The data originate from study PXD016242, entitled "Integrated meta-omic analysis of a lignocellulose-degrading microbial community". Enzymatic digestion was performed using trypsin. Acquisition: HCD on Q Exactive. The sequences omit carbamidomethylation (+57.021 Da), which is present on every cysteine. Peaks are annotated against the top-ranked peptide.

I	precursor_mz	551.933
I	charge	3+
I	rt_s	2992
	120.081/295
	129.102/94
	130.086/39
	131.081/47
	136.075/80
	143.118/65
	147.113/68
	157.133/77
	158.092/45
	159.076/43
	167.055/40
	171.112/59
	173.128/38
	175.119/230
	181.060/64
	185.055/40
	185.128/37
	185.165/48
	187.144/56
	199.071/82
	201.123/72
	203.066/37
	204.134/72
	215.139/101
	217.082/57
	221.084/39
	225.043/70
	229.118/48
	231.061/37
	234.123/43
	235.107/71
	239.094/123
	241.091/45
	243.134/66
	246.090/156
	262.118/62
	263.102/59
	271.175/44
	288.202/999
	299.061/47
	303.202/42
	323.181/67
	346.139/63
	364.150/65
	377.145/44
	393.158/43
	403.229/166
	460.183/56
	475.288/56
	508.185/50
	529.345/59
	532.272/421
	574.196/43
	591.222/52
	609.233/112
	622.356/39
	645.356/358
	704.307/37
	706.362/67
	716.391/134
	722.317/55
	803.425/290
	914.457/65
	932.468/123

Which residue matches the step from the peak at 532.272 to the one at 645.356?
The spacing of 113.084 matches leucine or isoleucine (L/I), whose residue mass is 113.084.

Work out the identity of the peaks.
mz,ion
175.119,y1 +R
288.202,y2 +I
403.229,y3 +D
532.272,y4 +E
645.356,y5 +I
323.181,y5^2
716.391,y6 +A
803.425,y7 +S
932.468,y8 +E
246.090,b2 +MN
393.158,b3 +F
508.185,b4 +D
609.233,b5 +T
722.317,b6 +I
158.092,y1-NH3
271.175,y2-NH3
914.457,y8-H2O
591.222,b5-H2O
704.307,b6-H2O
131.081,internal-SA-CO
157.133,internal-AI-CO
159.076,internal-SA
185.128,internal-AI
187.144,internal-TI-CO
199.071,internal-DT-H2O
201.123,internal-DI-CO
215.139,internal-TI
217.082,internal-DT
229.118,internal-DI
234.123,internal-NF-CO
235.107,internal-FD-CO
243.134,internal-IE
262.118,internal-NF
263.102,internal-FD
346.139,internal-FDT-H2O
364.150,internal-FDT
377.145,internal-NFD
120.081,immonium F

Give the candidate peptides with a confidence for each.
MNFDTIESAIEDIR
How sure: 0.99
Lower-ranked matches: nothing close

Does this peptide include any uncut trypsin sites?
It has none.

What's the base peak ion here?
That peak, m/z 288.202, is y2: the last 2 residues (IR), charge 1+.